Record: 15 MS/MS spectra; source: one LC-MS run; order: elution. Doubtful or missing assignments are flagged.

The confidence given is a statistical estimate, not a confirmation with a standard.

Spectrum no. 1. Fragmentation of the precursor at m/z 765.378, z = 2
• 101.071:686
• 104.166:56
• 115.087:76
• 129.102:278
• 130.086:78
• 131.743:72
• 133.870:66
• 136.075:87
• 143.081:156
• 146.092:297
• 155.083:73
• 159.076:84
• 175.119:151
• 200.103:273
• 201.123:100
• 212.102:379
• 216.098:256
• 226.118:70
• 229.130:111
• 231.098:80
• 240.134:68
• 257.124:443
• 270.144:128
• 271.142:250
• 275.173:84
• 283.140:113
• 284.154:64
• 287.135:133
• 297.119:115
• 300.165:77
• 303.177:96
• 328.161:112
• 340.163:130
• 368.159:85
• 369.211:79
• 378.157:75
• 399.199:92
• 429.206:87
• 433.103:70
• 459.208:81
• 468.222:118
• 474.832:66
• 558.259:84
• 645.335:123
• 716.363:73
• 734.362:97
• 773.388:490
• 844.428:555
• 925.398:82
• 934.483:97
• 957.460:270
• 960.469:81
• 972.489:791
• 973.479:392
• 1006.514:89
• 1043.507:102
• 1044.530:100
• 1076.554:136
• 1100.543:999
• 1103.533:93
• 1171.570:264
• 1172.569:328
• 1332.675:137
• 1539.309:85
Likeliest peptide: AASQAGAGAAGAAAAEQR isolated at M+1 [near certain, 99%]
PTMs: none
Precursor neutral mass: 1528.741 Da (M+1 peak)
Stretches of unproven order: S3-Q4, G8-A9, A13-E16
Assigned peaks: 175.119 = y1 +R, 303.177 = y2 +Q, 645.335 = y6, 716.363 = y7 +A, 773.388 = y8 +G, 844.428 = y9 +A, 972.489 = y11 +GA, 1043.507 = y12 +A, 1100.543 = y13 +G, 1171.570 = y14 +A, 143.081 = b2 +AA, 429.206 = b5 +SQA, 212.102 = b3-H2O, 340.163 = b4-H2O, 468.222 = b6-H2O, 115.087 = a2, 159.076 = internal AS, 200.103 = internal QA, 216.098 = internal SQ, 257.124 = internal QAG, 271.142 = internal AGAA, 287.135 = internal ASQ, 328.161 = internal QAGA, 101.071 = imm. Q, 1172.569 = y14 M+1

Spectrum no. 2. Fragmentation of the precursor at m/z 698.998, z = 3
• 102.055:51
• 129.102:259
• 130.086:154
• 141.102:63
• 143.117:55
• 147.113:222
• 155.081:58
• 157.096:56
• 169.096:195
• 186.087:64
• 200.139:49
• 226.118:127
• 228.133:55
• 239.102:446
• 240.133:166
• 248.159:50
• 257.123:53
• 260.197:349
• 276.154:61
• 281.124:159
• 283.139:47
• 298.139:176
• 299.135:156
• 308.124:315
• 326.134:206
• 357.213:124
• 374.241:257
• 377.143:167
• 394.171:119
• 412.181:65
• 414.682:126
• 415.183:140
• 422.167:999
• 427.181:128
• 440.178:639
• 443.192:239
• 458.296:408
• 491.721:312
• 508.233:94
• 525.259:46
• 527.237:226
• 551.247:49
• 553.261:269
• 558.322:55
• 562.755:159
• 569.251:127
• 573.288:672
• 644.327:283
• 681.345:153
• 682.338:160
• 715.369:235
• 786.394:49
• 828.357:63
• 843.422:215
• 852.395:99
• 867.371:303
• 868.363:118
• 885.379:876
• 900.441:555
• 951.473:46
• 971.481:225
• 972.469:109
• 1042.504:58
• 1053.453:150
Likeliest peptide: VGSGGGGGGGGGAGPAAAGGAAAPAEEK [very likely, 90%]
PTMs: none
Precursor neutral mass: 2093.972 Da
Stretches of unproven order: V1-G2, S3-A13, P15-A16, P24-E26
Assigned peaks: 147.113 = y1 +K, 276.154 = y2 +E, 573.288 = y5 +PAE, 644.327 = y6 +A, 715.369 = y7 +A, 786.394 = y8 +A, 843.422 = y9 +G, 900.441 = y10 +G, 971.481 = y11 +A, 1042.504 = y12 +A, 157.096 = b2 +VG, 828.357 = b13, 885.379 = b14 +G, 1053.453 = b16 +PA, 130.086 = y1-NH3, 226.118 = b3-H2O, 283.139 = b4-H2O, 867.371 = b14-H2O, 129.102 = a2, 186.087 = internal GGA, 240.133 = internal PAA, 257.123 = internal AAGG, 298.139 = internal PAE, 427.181 = internal PAEE, 102.055 = imm. E

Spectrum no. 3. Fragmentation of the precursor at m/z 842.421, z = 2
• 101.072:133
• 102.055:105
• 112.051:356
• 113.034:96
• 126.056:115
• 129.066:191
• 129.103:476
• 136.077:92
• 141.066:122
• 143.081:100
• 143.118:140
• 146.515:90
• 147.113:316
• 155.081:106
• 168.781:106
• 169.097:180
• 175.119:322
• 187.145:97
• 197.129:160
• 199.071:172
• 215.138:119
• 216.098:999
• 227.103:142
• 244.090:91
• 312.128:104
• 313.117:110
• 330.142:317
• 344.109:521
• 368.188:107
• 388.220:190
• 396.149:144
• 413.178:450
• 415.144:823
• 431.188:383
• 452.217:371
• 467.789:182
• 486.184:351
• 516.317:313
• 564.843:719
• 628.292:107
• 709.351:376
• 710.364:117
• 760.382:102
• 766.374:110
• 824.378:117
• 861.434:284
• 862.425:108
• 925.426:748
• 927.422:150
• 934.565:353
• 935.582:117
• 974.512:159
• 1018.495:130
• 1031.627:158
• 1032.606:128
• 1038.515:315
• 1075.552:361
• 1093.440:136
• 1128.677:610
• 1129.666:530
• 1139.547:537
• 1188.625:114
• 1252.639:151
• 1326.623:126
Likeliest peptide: TNNTLTITDSGIGM(+15.99)TK isolated at M+1 [near certain, 99%]
PTMs: oxidation on M14
Precursor neutral mass: 1682.827 Da (M+1 peak)
Stretches of unproven order: T1-N2, S10-I12, G13-T15
Assigned peaks: 147.113 = y1 +K, 452.217 = y4 +GM(+15.99)T, 709.351 = y7 +SGI, 824.378 = y8 +D, 925.426 = y9 +T, 1038.515 = y10 +I, 1139.547 = y11 +T, 1252.639 = y12 +L, 216.098 = b2 +TN, 330.142 = b3 +N, 431.188 = b4 +T, 129.103 = y1-H2O, 388.220 = y4-CH4SO, 760.382 = y8-CH4SO, 861.434 = y9-CH4SO, 974.512 = y10-CH4SO, 199.071 = b2-NH3, 312.128 = b3-H2O, 313.117 = b3-NH3, 413.178 = b4-H2O, 628.292 = b6-NH3

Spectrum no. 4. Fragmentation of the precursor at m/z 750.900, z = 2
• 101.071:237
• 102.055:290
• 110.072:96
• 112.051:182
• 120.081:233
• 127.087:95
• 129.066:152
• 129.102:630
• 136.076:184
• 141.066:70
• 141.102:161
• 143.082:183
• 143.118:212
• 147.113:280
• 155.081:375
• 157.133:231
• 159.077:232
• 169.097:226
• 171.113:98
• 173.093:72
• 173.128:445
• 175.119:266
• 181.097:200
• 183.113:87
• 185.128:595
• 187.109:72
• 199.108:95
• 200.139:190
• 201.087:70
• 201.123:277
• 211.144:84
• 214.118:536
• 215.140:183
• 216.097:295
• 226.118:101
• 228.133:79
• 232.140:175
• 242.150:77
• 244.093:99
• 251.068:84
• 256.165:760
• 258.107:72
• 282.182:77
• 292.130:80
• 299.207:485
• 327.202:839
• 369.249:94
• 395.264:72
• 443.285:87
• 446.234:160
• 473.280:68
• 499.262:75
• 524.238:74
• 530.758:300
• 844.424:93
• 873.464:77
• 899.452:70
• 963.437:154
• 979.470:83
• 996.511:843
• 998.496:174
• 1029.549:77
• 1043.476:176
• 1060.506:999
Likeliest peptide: IAAALPGM(+15.99)EALNNAK isolated at M+1 [likely, 75%] / IAAALP(+15.99)GMEALNNAK isolated at M+1 [long shot, 5%]
These differ only in where the modification sits.
Precursor neutral mass: 1499.785 Da (M+1 peak)
Assigned peaks under the best match: 147.113 = y1 +K, 446.234 = y4 +NNA, 1060.506 = y10, 530.758 = y10^2+, 185.128 = b2 +IA, 256.165 = b3 +A, 327.202 = b4 +A, 129.102 = y1-H2O, 200.139 = y2-H2O, 201.123 = y2-NH3, 899.452 = y9-CH4SO, 996.511 = y10-CH4SO, 1043.476 = y10-NH3, 157.133 = a2, 299.207 = a4, 214.118 = internal AAA, 282.182 = internal ALP, 102.055 = imm. E

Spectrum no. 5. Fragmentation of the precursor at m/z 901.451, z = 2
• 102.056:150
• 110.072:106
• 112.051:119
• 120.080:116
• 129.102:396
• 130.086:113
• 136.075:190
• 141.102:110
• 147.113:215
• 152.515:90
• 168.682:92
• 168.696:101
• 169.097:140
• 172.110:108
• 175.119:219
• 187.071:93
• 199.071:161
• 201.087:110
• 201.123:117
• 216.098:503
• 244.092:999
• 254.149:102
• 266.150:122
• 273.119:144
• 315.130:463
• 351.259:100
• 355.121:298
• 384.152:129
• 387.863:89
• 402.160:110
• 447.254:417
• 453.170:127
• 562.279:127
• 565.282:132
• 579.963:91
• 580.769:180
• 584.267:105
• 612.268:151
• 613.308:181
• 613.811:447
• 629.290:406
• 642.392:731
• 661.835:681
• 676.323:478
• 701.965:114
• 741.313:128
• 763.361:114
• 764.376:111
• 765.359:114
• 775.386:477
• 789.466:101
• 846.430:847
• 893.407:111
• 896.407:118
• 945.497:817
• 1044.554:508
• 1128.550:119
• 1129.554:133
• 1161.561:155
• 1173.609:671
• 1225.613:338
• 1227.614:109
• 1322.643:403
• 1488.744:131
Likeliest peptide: (+57.02)-GEASNLEVVAVNDSGGVK [toss-up, 55%] / GE(+57.02)ASNLEVVAVNDSGGVK [long shot, 15%]
These differ only in where the modification sits.
Precursor neutral mass: 1800.887 Da
Assigned peaks under the best match: 147.113 = y1 +K, 447.254 = y5, 562.279 = y6 +D, 676.323 = y7 +N, 775.386 = y8 +V, 846.430 = y9 +A, 945.497 = y10 +V, 1044.554 = y11 +V, 1173.609 = y12 +E, 244.092 = b2 +(+57.02)-GE, 315.130 = b3 +A, 402.160 = b4 +S, 629.290 = b6 +NL, 129.102 = y1-H2O, 130.086 = y1-NH3, 384.152 = b4-H2O, 612.268 = b6-NH3, 741.313 = b7-NH3, 216.098 = a2, 201.087 = internal EA, 273.119 = internal ASN, 102.056 = imm. E

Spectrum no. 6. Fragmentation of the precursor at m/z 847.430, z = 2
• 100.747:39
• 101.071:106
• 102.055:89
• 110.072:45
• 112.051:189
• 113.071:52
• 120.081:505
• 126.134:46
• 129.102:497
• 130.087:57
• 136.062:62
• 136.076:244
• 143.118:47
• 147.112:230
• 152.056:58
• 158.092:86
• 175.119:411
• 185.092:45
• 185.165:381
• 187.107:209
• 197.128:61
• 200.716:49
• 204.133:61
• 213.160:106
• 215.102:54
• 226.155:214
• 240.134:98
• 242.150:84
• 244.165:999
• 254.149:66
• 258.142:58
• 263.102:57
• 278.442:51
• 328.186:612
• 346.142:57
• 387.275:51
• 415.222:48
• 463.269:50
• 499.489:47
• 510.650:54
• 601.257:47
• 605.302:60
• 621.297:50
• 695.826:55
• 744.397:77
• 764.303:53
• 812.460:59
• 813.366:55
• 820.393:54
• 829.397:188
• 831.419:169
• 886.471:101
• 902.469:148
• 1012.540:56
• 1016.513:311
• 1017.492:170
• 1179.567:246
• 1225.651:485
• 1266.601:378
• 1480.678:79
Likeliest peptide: VLDVSYNASNNELVR isolated at M+1 [near certain, 99%]
PTMs: none
Precursor neutral mass: 1692.845 Da (M+1 peak)
Stretches of unproven order: V1-L2, N10-E12, L13-V14
Assigned peaks: 175.119 = y1 +R, 387.275 = y3 +LV, 744.397 = y6 +NNE, 831.419 = y7 +S, 902.469 = y8 +A, 1016.513 = y9 +N, 1179.567 = y10 +Y, 1266.601 = y11 +S, 1480.678 = y13 +DV, 213.160 = b2 +VL, 328.186 = b3 +D, 158.092 = y1-NH3, 185.165 = a2, 102.055 = imm. E, 136.076 = imm. Y

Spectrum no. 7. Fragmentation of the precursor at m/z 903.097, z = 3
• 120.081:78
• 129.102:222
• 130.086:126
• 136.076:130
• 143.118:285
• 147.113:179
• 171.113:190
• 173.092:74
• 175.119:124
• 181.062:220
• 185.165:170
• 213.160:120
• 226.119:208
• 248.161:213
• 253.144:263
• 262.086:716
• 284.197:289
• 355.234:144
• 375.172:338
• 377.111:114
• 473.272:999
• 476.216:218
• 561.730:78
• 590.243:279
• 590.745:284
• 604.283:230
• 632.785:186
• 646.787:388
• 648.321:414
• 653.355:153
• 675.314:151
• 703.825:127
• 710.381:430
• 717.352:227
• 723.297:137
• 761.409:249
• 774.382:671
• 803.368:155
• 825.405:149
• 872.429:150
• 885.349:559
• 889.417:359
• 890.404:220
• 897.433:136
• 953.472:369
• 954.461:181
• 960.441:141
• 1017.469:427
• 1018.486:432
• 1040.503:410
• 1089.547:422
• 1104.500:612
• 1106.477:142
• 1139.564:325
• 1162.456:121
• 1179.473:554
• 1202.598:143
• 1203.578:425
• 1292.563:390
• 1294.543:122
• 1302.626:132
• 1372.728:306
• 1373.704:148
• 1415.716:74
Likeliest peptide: NMITGAAQM(+31.99)DGGILVVSGADGPM(+15.99)PQTK [toss-up, 50%] / NM(+31.99)ITGAAQMDGGILVVSGADGPM(+15.99)PQTK [long shot, 35%]
These differ only in where the modification sits.
Precursor neutral mass: 2706.269 Da
Assigned peaks under the best match: 147.113 = y1 +K, 248.161 = y2 +T, 473.272 = y4 +PQ, 717.352 = y6 +PM(+15.99), 774.382 = y7 +G, 889.417 = y8 +D, 960.441 = y9 +A, 1017.469 = y10 +G, 1104.500 = y11 +S, 1203.578 = y12 +V, 1302.626 = y13 +V, 1415.716 = y14 +L, 1179.473 = b12, 1292.563 = b13 +I, 129.102 = y1-H2O, 130.086 = y1-NH3, 710.381 = y7-CH4SO, 953.472 = y10-CH4SO, 1040.503 = y11-CH4SO, 1139.564 = y12-CH4SO, 1162.456 = b12-NH3, 897.433 = precursor-NH3^3+, 284.197 = internal GIL

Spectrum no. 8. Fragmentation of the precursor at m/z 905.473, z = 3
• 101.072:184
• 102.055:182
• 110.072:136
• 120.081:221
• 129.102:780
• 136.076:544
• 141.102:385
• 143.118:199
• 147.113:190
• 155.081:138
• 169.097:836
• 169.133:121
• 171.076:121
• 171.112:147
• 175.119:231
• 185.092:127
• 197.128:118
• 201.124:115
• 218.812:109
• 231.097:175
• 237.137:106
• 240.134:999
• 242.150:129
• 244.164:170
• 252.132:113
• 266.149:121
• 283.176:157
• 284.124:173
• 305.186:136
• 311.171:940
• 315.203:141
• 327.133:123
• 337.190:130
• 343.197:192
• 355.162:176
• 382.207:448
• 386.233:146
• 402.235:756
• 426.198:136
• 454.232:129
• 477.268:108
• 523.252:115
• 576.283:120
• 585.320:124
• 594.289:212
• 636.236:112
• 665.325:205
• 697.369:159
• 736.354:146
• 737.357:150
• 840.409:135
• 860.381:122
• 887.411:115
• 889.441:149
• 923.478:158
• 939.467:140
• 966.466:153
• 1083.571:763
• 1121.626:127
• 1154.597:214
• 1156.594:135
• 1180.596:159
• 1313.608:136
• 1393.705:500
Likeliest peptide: AAVTELPDAAPAAAAPAAAPTEEAAVAAPK isolated at M+1 [very likely, 90%]
PTMs: none
Precursor neutral mass: 2713.397 Da (M+1 peak)
Stretches of unproven order: A1-V3, E5-L6, P7-A9, P11-A15, P16-A18, P20-V26
Assigned peaks: 147.113 = y1 +K, 244.164 = y2 +P, 315.203 = y3 +A, 386.233 = y4 +A, 1083.571 = y11, 1154.597 = y12 +A, 1393.705 = y15 +PAA, 697.369 = y15^2+, 923.478 = y21^2+, 242.150 = b3 +AAV, 343.197 = b4 +T, 585.320 = b6 +EL, 939.467 = b10, 129.102 = y1-H2O, 454.232 = b5-H2O, 240.134 = internal AAP, 284.124 = internal PDA, 311.171 = internal AAPA, 355.162 = internal PDAA, 382.207 = internal PAAAA, 523.252 = internal PDAAPA, 102.055 = imm. E

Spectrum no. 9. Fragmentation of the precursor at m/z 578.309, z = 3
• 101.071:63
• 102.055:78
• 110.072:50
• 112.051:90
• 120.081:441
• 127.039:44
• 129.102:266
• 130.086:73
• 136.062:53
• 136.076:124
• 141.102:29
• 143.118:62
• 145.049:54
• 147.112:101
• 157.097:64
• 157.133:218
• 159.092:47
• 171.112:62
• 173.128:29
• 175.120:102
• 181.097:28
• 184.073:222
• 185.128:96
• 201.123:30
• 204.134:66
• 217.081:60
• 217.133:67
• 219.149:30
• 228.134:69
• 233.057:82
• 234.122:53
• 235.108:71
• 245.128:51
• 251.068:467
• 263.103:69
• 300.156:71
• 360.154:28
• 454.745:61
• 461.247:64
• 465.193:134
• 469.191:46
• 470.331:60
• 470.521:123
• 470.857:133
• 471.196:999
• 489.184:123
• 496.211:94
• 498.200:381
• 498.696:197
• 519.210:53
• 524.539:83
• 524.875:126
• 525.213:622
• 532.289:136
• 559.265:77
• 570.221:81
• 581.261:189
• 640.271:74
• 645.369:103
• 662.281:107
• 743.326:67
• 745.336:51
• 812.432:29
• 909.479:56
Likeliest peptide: unassigned
Precursor neutral mass: 1731.905 Da

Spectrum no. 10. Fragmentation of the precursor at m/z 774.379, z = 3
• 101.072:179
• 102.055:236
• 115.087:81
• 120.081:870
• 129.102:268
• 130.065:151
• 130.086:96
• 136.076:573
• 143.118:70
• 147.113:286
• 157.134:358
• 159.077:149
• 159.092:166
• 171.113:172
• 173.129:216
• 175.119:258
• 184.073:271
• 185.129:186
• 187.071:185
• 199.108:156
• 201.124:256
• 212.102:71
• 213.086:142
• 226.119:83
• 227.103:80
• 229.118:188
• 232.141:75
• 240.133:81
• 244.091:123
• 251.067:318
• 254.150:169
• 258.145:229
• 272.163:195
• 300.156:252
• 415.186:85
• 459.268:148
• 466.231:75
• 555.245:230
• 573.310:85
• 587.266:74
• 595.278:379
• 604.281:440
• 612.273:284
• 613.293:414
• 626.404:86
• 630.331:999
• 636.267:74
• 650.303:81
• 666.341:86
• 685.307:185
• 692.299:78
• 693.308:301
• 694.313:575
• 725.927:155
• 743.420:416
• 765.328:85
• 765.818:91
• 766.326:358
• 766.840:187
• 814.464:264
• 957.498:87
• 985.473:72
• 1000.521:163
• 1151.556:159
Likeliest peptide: YGADLETVATGELDAALGNGGLGR isolated at M+1 [very likely, 90%]
PTMs: none
Precursor neutral mass: 2320.115 Da (M+1 peak)
Stretches of unproven order: Y1-D4, L5-L13, D14-A15, G20-L22
Assigned peaks: 175.119 = y1 +R, 232.141 = y2 +G, 459.268 = y5 +GGL, 573.310 = y6 +N, 630.331 = y7 +G, 743.420 = y8 +L, 814.464 = y9 +A, 1000.521 = y11 +DA, 957.498 = y20^2+, 244.091 = internal GAD, 254.150 = internal TVA-H2O, 272.163 = internal TVA, 300.156 = internal ADL, 415.186 = internal GELD, 102.055 = imm. E, 136.076 = imm. Y

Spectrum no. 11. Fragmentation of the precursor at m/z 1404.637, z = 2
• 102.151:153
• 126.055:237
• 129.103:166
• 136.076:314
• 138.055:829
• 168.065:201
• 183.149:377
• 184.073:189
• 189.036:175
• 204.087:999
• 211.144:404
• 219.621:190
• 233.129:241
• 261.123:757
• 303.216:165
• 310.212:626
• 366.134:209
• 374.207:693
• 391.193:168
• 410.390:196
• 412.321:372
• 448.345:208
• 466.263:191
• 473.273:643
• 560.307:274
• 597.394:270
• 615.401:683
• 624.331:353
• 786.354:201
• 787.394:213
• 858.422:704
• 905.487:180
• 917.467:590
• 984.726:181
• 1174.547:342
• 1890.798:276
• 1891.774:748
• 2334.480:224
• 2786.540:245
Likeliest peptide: YPIVSIEDPFNEDDWEAYSAFTAK isolated at M+1 [toss-up, 55%] / YPIVSIEDPFN(+0.98)EDDWEAYSAFTAK [long shot, 35%]
Deamidation and a 13C precursor both add about 1 Da.
Precursor neutral mass: 2807.259 Da (M+1 peak)
Assigned peaks under the best match: 466.263 = y4, 624.331 = y6 +SA, 787.394 = y7 +Y, 858.422 = y8 +A, 1890.798 = y16, 261.123 = b2 +YP, 374.207 = b3 +I, 473.273 = b4 +V, 560.307 = b5 +S, 917.467 = b8 +IED, 129.103 = y1-H2O, 233.129 = a2, 310.212 = internal PIV, 391.193 = internal AFTA, 136.076 = imm. Y

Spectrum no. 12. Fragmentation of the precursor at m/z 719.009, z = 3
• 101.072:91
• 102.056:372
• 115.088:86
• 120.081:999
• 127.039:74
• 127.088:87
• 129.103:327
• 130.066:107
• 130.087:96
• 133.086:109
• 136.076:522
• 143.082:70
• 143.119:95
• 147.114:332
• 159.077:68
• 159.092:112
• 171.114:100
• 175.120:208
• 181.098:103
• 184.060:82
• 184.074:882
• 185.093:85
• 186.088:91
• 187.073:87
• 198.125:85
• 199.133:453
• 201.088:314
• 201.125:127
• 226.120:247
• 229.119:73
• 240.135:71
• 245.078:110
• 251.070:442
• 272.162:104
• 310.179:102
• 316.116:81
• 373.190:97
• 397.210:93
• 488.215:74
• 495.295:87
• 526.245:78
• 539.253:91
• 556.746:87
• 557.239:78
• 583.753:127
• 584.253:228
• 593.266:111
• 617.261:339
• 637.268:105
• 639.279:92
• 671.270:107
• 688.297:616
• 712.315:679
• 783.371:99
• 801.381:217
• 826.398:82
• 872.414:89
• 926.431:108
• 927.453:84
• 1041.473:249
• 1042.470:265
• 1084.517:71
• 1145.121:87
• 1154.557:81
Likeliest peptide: (+26.02)-QAFDEAIAELDTLGEESYK [very likely, 90%]
PTMs: an acetaldehyde adduct on the N-terminus
Precursor neutral mass: 2154.005 Da
Stretches of unproven order: Q1-A2, T12-L13, G14-E15
Assigned peaks: 147.114 = y1 +K, 310.179 = y2 +Y, 397.210 = y3 +S, 526.245 = y4 +E, 712.315 = y6 +GE, 926.431 = y8 +TL, 1041.473 = y9 +D, 1154.557 = y10 +L, 226.120 = b2 +(+26.02)-QA, 373.190 = b3 +F, 488.215 = b4 +D, 617.261 = b5 +E, 688.297 = b6 +A, 801.381 = b7 +I, 872.414 = b8 +A, 129.103 = y1-H2O, 130.087 = y1-NH3, 671.270 = b6-NH3, 783.371 = b7-H2O, 127.088 = a1, 198.125 = a2, 143.119 = internal LG-CO, 159.077 = internal GE-CO, 171.114 = internal LG, 187.073 = internal GE, 201.088 = internal EA, 201.125 = internal LD-CO, 229.119 = internal LD, 245.078 = internal DE, 272.162 = internal TLG, 316.116 = internal DEA, 101.072 = imm. Q, 102.056 = imm. E, 120.081 = imm. F, 136.076 = imm. Y, 1042.470 = y9 M+1

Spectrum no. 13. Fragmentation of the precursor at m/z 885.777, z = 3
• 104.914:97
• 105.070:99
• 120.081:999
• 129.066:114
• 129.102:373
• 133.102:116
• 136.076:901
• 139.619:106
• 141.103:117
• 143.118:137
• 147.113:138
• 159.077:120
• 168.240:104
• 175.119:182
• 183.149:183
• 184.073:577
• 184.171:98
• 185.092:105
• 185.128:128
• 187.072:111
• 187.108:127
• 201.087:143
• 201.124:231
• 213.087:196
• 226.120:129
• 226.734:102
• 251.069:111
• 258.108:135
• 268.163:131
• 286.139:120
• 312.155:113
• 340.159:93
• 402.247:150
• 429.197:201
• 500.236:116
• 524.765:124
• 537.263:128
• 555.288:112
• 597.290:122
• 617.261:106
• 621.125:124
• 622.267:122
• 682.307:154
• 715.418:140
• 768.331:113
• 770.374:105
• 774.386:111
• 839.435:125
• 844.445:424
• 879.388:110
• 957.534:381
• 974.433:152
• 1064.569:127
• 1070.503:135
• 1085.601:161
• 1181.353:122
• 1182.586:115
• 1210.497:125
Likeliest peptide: ADLEAQSAAVQDLEQQLEALENLR isolated at M+1 [long shot, 30%] / ADLEAQSAAVQ(+0.98)DLEQQLEALENLR [long shot, 25%] / ADLEAQ(+0.98)SAAVQDLEQQLEALENLR [long shot, 15%] / ADLEAQSAAVQDLEQ(+0.98)QLEALENLR [long shot, 15%]
Deamidation and a 13C precursor both add about 1 Da.
Precursor neutral mass: 2654.309 Da (M+1 peak)
Assigned peaks under the best match: 175.119 = y1 +R, 402.247 = y3 +NL, 715.418 = y6 +ALE, 844.445 = y7 +E, 957.534 = y8 +L, 1085.601 = y9 +Q, 187.072 = b2 +AD, 429.197 = b4 +LE, 500.236 = b5 +A, 159.077 = a2

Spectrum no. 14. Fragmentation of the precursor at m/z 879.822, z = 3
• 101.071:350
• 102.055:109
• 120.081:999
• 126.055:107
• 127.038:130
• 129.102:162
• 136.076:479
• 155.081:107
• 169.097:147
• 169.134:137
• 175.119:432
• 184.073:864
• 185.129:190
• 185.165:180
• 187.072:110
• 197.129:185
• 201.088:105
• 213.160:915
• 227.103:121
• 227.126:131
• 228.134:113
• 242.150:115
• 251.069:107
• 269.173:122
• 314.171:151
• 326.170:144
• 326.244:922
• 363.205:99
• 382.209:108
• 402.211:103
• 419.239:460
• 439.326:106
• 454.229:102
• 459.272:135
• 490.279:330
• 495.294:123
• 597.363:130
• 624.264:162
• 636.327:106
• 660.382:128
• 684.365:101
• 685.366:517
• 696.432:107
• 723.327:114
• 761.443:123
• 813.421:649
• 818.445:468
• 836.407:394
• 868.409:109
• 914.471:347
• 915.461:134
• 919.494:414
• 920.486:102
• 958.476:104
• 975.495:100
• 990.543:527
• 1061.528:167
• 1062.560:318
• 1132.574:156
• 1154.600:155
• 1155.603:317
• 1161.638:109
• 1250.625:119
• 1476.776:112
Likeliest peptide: VLLLPEDPNAVIIC(+57.02)VATGTGIAPFR isolated at M+1 [near certain, 98%]
PTMs: carbamidomethylation on C14
Precursor neutral mass: 2636.444 Da (M+1 peak)
Stretches of unproven order: V1-L2, P5-V11, I12-V15, G20-I21, P23-F24
Assigned peaks: 175.119 = y1 +R, 419.239 = y3 +PF, 490.279 = y4 +A, 660.382 = y6 +GI, 761.443 = y7 +T, 818.445 = y8 +G, 919.494 = y9 +T, 990.543 = y10 +A, 213.160 = b2 +VL, 326.244 = b3 +L, 439.326 = b4 +L, 1161.638 = b11, 402.211 = y3-NH3, 920.486 = y18-NH3^2+, 185.165 = a2, 169.097 = internal AP, 185.129 = internal IA, 227.103 = internal PE, 242.150 = internal GIA, 382.209 = internal PNAV, 495.294 = internal PNAVI, 624.264 = internal PEDPNA, 102.055 = imm. E, 120.081 = imm. F

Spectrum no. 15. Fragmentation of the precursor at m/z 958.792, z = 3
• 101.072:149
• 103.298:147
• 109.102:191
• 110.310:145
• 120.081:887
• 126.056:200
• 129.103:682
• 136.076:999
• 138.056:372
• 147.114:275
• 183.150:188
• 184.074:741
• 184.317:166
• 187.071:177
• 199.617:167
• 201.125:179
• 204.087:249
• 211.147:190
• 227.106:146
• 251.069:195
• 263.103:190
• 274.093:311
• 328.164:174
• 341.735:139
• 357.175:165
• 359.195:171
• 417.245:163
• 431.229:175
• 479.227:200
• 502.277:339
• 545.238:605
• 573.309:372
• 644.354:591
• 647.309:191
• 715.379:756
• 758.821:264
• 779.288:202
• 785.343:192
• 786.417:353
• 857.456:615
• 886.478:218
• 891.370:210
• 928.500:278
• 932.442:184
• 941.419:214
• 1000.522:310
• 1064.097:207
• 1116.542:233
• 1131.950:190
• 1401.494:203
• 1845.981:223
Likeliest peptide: DFADEAELIDDAEQQALAAAAAAAAQQR isolated at M+1 [very likely, 90%]
PTMs: none
Precursor neutral mass: 2873.354 Da (M+1 peak)
Stretches of unproven order: D1-F2, A3-L8, I9-A18, Q26-R28
Assigned peaks: 431.229 = y3 +QQR, 502.277 = y4 +A, 573.309 = y5 +A, 644.354 = y6 +A, 715.379 = y7 +A, 786.417 = y8 +A, 857.456 = y9 +A, 928.500 = y10 +A, 263.103 = b2 +DF, 891.370 = b8, 101.072 = imm. Q, 120.081 = imm. F

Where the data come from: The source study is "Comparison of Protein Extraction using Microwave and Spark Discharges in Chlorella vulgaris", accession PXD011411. Sample species: Chlorella vulgaris. Recorded for this sample: material: whole cells; treatment: spark discharge; extract: pellet; time: directly processed. Proteolytic enzyme: trypsin. Tandem mass spectra were obtained on Q Exactive by means of HCD fragmentation.